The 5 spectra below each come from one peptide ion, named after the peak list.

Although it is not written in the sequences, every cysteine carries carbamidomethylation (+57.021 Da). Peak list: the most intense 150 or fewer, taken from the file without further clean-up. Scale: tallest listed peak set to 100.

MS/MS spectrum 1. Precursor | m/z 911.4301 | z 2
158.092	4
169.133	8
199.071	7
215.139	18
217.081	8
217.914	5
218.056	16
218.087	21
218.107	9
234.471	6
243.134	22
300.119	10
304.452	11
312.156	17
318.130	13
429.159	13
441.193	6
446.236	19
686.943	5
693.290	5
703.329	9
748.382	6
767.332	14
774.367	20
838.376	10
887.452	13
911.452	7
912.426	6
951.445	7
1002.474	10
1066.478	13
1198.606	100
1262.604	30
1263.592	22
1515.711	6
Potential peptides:
1. IESETPVDLASSM(ox)PSSR	0.90
Mods: oxidation on M13
Explained peaks: 446.236 = y4; 767.332 = y7 +SSM(ox); 838.376 = y8 +A; 951.445 = y9 +L; 1066.478 = y10 +D; 1262.604 = y12 +PV; 243.134 = b2 +IE; 158.092 = y1-NH3; 887.452 = y9-CH4SO; 1198.606 = y12-CH4SO; 312.156 = b3-H2O; 441.193 = b4-H2O; 215.139 = a2; 300.119 = internal SET-H2O; 318.130 = internal SET

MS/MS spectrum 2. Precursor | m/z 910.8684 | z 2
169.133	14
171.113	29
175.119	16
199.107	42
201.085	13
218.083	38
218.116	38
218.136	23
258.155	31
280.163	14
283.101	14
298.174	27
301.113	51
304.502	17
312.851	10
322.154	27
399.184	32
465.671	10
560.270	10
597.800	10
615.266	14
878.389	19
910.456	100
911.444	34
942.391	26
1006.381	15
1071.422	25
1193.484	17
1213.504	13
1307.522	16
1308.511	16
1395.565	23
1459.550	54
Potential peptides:
1. TPVSDDAESTSM(ox)FDM(ox)R	0.90
Mods: oxidation on M12 and oxidation on M15
Explained peaks: 175.119 = y1 +R; 322.154 = y2 +M(ox); 1006.381 = y8; 199.107 = b2 +TP; 298.174 = b3 +V; 615.266 = b6 +SDD; 258.155 = y2-CH4SO; 942.391 = y8-CH4SO; 280.163 = b3-H2O; 171.113 = a2; 399.184 = internal PVSD

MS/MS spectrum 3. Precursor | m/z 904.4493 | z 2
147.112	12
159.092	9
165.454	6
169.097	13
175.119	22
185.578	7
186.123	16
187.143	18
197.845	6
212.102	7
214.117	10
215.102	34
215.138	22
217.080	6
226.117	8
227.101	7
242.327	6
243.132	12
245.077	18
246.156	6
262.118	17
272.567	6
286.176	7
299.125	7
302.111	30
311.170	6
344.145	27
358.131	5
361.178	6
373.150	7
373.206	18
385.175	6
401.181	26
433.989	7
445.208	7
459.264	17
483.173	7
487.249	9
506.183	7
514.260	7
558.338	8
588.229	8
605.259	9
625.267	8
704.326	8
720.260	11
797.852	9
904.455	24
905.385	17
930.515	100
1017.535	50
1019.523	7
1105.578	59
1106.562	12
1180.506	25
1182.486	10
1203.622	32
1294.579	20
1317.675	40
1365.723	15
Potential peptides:
1. VDEFNVSSPQFVGNLR	0.99
Mods: none
Explained peaks: 175.119 = y1 +R; 459.264 = y4 +GNL; 558.338 = y5 +V; 930.515 = y8 +PQF; 1017.535 = y9 +S; 1203.622 = y11 +VS; 1317.675 = y12 +N; 215.102 = b2 +VD; 344.145 = b3 +E; 605.259 = b5 +FN; 704.326 = b6 +V; 588.229 = b5-NH3; 904.455 = prec++

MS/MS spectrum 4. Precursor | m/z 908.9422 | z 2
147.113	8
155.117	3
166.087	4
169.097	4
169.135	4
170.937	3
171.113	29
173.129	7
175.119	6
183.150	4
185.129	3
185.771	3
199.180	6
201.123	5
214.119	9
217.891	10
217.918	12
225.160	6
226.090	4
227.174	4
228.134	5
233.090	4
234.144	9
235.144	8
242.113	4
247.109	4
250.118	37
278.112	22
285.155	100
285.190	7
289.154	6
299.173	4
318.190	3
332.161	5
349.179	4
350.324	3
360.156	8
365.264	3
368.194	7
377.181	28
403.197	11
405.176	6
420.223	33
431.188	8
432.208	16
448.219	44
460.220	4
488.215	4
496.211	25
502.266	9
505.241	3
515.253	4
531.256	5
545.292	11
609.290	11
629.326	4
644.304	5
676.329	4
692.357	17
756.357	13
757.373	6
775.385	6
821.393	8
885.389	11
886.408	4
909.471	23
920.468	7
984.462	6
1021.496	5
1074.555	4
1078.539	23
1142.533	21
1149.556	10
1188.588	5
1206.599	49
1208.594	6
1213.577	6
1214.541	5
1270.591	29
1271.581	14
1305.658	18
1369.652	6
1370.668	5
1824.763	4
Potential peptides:
1. AVNYVGAGTVEFIM(ox)DSK	0.99
Mods: oxidation on M14
Explained peaks: 147.113 = y1 +K; 234.144 = y2 +S; 496.211 = y4 +M(ox)D; 609.290 = y5 +I; 756.357 = y6 +F; 885.389 = y7 +E; 984.462 = y8 +V; 1142.533 = y10 +GT; 1213.577 = y11 +A; 1270.591 = y12 +G; 1369.652 = y13 +V; 171.113 = b2 +AV; 285.155 = b3 +N; 448.219 = b4 +Y; 1208.594 = b12; 432.208 = y4-CH4SO; 545.292 = y5-CH4SO; 692.357 = y6-CH4SO; 920.468 = y8-CH4SO; 1078.539 = y10-CH4SO; 1206.599 = y12-CH4SO; 1305.658 = y13-CH4SO; 676.329 = y13-H2O++; 431.188 = b4-NH3; 420.223 = a4; 228.134 = internal VGA; 377.181 = internal VNY

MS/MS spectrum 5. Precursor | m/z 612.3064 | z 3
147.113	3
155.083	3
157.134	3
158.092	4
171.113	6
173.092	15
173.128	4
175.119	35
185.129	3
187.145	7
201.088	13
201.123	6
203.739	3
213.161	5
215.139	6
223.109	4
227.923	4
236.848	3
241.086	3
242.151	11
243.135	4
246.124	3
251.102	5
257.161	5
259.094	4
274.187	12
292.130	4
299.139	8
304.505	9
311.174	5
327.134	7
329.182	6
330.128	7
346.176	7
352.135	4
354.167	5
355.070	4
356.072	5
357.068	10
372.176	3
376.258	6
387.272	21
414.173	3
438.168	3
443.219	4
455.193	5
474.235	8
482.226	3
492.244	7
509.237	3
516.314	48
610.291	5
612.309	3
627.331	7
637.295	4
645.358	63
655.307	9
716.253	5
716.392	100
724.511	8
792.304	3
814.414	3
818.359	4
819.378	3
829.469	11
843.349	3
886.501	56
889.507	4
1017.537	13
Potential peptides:
1. YSLQYYMGLAEELVR	0.99
Mods: none
Explained peaks: 175.119 = y1 +R; 274.187 = y2 +V; 387.272 = y3 +L; 516.314 = y4 +E; 645.358 = y5 +E; 716.392 = y6 +A; 829.469 = y7 +L; 886.501 = y8 +G; 1017.537 = y9 +M; 251.102 = b2 +YS; 492.244 = b4 +LQ; 655.307 = b5 +Y; 158.092 = y1-NH3; 257.161 = y2-NH3; 346.176 = b3-H2O; 474.235 = b4-H2O; 637.295 = b5-H2O; 223.109 = a2; 612.309 = prec+++; 157.134 = internal LA-CO; 171.113 = internal GL; 173.092 = internal AE-CO; 173.128 = internal SL-CO; 185.129 = internal LA; 201.088 = internal AE; 201.123 = internal SL; 213.161 = internal LV; 215.139 = internal EL-CO; 242.151 = internal LQ; 243.135 = internal EL; 259.094 = internal EE; 292.130 = internal QY; 299.139 = internal YY-CO; 327.134 = internal YY; 329.182 = internal SLQ; 330.128 = internal AEE; 352.135 = internal YMG; 354.167 = internal EEL-H2O; 372.176 = internal EEL; 455.193 = internal QYY

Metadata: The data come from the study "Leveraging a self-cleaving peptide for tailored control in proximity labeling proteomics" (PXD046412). Sample: Homo sapiens. Experimental condition: material: cells; extract: streptavidin pull-down of biotinylated proteins. The protease used was trypsin. Which instrument? Q Exactive HF. Fragment peaks have been charge-reduced to 1+ wherever their charge could be determined.